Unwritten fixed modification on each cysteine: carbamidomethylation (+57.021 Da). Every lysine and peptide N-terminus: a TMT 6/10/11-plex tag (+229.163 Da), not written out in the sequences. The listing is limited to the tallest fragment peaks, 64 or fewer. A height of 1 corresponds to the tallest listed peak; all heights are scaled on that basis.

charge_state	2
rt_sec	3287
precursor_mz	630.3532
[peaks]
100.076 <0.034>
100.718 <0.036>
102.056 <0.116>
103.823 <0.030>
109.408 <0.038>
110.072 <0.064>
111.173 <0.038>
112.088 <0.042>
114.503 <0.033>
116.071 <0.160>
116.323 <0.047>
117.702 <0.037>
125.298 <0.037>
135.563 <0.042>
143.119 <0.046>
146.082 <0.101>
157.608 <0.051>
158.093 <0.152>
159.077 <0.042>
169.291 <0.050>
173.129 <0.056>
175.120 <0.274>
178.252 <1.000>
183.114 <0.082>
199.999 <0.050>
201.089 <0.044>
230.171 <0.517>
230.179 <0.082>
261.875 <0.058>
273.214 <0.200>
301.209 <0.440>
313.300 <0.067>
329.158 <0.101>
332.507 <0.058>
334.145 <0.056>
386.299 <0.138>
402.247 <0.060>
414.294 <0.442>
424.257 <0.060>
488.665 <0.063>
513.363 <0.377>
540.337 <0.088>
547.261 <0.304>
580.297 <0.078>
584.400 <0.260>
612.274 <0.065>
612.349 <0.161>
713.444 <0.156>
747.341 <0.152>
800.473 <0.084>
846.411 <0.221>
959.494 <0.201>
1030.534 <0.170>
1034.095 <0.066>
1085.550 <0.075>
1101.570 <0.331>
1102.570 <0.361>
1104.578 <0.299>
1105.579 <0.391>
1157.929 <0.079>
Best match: AIVAESNNGR - near certain
Mods: only the fixed ones | Formula: C49[13C]4H91N16[15N]O18 | Share of listed intensity explained: 47% | Bond coverage: 7 of 9 | Source protein: DUF1156 domain-containing protein (Dhaf_0638, B8FV57) | Location: 321-330 | Taxon: Desulfitobacterium hafniense | Precursor neutral mass: 1258.692 Da | Termini: one end was not made by the enzyme
Peaks accounted for: intact tag (230.171); b2 (414.294); b1 (301.209); b3 (513.363); y5 (547.261); y1 (175.120); b4 (584.400); y8 (846.411); y9 (959.494); a1 (273.214); b5 (713.444); y1-NH3 (158.093); y7 (747.341); a2 (386.299); Imm-E (102.056); y3-NH3 (329.158); b6 (800.473); Imm-R-NH3 (112.088)

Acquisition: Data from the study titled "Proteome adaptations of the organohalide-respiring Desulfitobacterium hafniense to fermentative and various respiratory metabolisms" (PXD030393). Material from Desulfitobacterium hafniense DCB-2 was analysed. Experimental condition: strain: DCB-2; material: cells; extract: OFF-Gel peptide fraction; fraction: 08. The digest was prepared with trypsin. Fragmentation: HCD; instrument: Orbitrap Fusion Lumos.